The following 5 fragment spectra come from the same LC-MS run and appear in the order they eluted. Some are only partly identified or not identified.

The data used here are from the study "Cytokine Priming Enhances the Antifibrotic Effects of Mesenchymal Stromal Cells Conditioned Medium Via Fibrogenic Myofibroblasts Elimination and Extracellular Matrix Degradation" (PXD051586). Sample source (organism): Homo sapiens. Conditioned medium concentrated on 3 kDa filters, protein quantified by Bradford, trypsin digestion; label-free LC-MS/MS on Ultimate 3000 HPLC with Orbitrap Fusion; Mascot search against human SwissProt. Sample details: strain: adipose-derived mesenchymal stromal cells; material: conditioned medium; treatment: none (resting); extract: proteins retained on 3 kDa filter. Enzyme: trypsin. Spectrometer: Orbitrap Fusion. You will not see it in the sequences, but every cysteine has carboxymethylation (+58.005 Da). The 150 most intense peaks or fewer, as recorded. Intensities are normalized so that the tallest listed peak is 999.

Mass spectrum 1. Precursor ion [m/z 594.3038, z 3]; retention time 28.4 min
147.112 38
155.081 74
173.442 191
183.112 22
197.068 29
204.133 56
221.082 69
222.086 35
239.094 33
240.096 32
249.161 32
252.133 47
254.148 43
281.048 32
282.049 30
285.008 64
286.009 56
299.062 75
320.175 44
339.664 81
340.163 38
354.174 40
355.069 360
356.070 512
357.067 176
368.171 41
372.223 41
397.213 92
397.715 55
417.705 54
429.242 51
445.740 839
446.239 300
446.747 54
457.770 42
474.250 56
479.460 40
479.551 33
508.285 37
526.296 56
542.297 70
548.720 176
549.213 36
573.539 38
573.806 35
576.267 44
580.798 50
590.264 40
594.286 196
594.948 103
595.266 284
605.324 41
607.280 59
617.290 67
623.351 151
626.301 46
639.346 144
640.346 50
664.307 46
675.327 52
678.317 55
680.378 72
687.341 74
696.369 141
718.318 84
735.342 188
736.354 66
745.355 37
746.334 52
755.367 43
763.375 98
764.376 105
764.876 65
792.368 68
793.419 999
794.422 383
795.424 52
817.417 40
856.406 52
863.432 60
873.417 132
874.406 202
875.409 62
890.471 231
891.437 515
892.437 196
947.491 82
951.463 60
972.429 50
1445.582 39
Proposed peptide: VGPPGPSGNAGPPGPP(ox)GPAGK, probability 35%; or VGPPGPSGNAGPPGP(ox)PGPAGK, probability 25%; or VGPPGPSGNAGPP(ox)GPPGPAGK, probability 15%
The fragments leave the site open.
Neutral mass: 1779.890 Da
Explained peaks (best match): [(147.112, "y1"), (155.081, "internal GP"), (204.133, "y2"), (252.133, "internal GPP"), (254.148, "b3"), (320.175, "y7++"), (340.163, "internal NAGP"), (372.223, "y4"), (397.213, "y9++"), (397.715, "y9++ isotope"), (429.242, "y5"), (445.740, "y10++"), (446.239, "y10++ isotope"), (474.250, "y11++"), (542.297, "y6"), (639.346, "y7"), (640.346, "y7 isotope"), (687.341, "y16++"), (696.369, "y8"), (745.355, "b9-H2O"), (755.367, "y18-H2O++"), (763.375, "b9"), (764.376, "y18++"), (764.876, "y18++ isotope"), (793.419, "y9"), (794.422, "y9 isotope"), (795.424, "y9 2nd isotope"), (863.432, "a11"), (873.417, "b11-H2O"), (874.406, "b11-NH3"), (875.409, "b11-NH3 isotope"), (890.471, "y10"), (891.437, "b11"), (892.437, "b11 isotope"), (947.491, "y11")]

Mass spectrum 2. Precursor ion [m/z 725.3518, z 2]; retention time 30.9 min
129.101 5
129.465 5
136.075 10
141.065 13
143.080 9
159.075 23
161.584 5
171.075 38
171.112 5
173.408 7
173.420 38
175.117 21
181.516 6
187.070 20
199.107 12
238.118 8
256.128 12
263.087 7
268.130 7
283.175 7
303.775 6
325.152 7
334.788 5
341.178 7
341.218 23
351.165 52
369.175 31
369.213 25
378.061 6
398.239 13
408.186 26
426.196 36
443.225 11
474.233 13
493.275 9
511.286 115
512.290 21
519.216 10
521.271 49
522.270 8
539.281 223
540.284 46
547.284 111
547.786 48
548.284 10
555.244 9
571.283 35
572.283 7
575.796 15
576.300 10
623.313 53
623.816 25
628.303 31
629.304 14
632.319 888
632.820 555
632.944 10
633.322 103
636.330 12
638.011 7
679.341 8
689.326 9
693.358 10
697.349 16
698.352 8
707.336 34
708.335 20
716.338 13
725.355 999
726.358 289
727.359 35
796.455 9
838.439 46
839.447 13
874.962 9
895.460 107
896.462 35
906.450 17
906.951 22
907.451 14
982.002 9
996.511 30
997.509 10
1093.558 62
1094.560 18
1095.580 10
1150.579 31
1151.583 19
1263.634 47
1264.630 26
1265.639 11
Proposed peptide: GEP(ox)GPTGLPGPP(ox)GER, probability 75%
Neutral mass: 1448.689 Da
Explained peaks: [(143.080, "internal P(ox)G-CO"), (159.075, "a2"), (171.075, "internal P(ox)G"), (171.112, "internal GL"), (175.117, "y1"), (187.070, "b2"), (199.107, "internal PT"), (238.118, "internal GPT-H2O"), (256.128, "internal GPT"), (268.130, "internal P(ox)GP"), (325.152, "internal GPP(ox)G"), (369.175, "internal P(ox)GPT"), (369.213, "internal PTGL"), (426.196, "internal P(ox)GPTG"), (474.233, "y4"), (539.281, "internal P(ox)GPTGL"), (540.284, "internal P(ox)GPTGL isotope"), (547.284, "y11++"), (547.786, "y11++ isotope"), (548.284, "y11++ 2nd isotope"), (555.244, "b6"), (571.283, "y5"), (572.283, "y5 isotope"), (575.796, "y12++"), (576.300, "y12++ isotope"), (623.313, "y13-H2O++"), (623.816, "y13-H2O++ isotope"), (628.303, "y6"), (629.304, "y6 isotope"), (632.319, "y13++"), (632.820, "y13++ isotope"), (633.322, "y13++ 2nd isotope"), (707.336, "b8-H2O"), (708.335, "b8-H2O isotope"), (716.338, "prec-H2O++"), (725.355, "prec++"), (838.439, "y8"), (839.447, "y8 isotope"), (895.460, "y9"), (896.462, "y9 isotope"), (996.511, "y10"), (997.509, "y10 isotope"), (1093.558, "y11"), (1094.560, "y11 isotope"), (1150.579, "y12"), (1151.583, "y12 isotope"), (1263.634, "y13"), (1264.630, "y13 isotope"), (1265.639, "y13 2nd isotope")]

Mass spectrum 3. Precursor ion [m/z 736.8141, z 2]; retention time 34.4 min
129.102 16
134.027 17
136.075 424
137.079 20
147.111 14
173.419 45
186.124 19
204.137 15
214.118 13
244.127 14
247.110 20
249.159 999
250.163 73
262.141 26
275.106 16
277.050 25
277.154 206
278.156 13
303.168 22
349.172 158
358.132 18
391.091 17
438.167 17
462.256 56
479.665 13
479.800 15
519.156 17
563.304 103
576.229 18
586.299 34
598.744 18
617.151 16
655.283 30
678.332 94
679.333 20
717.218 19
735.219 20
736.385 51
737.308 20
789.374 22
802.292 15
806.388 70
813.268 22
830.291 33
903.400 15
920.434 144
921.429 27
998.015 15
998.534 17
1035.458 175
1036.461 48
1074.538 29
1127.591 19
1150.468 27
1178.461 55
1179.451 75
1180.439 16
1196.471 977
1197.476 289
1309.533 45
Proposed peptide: YICDNQDTISS(fo)K, probability 90%
Mods: formylation on S11; Intensity explained: 86%; Protein's organism: Bos taurus; Neutral mass: 1471.614 Da
Explained peaks: [(129.102, "y1-H2O"), (136.075, "imm(Y)"), (137.079, "imm(Y) isotope"), (147.111, "y1"), (244.127, "y2-H2O"), (247.110, "internal IC-CO"), (249.159, "a2"), (250.163, "a2 isotope"), (262.141, "y2"), (275.106, "internal IC"), (277.050, "internal CD"), (277.154, "b2"), (278.156, "b2 isotope"), (349.172, "y3"), (391.091, "internal CDN"), (438.167, "b3"), (462.256, "y4"), (563.304, "y5"), (598.744, "y10++"), (655.283, "y11++"), (678.332, "y6"), (679.333, "y6 isotope"), (806.388, "y7"), (903.400, "y8-NH3"), (920.434, "y8"), (1035.458, "y9"), (1036.461, "y9 isotope"), (1178.461, "y10-H2O"), (1179.451, "y10-NH3"), (1196.471, "y10"), (1197.476, "y10 isotope")]

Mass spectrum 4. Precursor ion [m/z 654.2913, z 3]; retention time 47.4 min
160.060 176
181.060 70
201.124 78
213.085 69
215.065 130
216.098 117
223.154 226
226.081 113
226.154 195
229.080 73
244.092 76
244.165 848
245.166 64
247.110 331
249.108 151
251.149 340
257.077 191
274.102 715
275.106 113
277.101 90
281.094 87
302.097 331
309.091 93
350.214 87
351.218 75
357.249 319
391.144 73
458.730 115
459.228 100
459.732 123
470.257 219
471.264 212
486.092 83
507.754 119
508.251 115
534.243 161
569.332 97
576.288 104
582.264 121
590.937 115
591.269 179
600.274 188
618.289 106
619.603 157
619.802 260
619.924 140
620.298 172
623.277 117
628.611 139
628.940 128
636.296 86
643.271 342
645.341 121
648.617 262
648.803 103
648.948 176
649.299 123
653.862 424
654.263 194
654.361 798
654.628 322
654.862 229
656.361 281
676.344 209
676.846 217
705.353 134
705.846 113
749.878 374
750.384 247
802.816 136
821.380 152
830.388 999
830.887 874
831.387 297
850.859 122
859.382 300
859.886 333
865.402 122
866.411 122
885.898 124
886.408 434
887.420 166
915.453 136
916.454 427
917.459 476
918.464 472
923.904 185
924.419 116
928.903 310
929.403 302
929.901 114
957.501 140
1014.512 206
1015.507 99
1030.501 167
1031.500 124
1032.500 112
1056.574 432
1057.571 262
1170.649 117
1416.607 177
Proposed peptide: unknown
Neutral mass: 1959.852 Da

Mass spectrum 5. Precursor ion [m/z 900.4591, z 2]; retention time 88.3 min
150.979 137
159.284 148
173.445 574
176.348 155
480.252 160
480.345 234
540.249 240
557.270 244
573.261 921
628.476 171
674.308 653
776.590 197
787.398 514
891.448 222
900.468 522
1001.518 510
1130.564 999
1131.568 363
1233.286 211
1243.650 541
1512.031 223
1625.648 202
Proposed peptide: SLNNQIETLLTPEGS(fo)R, probability 35%
Neutral mass: 1798.904 Da
Explained peaks: [(557.270, "b5"), (573.261, "y5"), (674.308, "y6"), (787.398, "y7"), (891.448, "prec-H2O++"), (1001.518, "y9"), (1130.564, "y10"), (1131.568, "y10 isotope"), (1243.650, "y11")]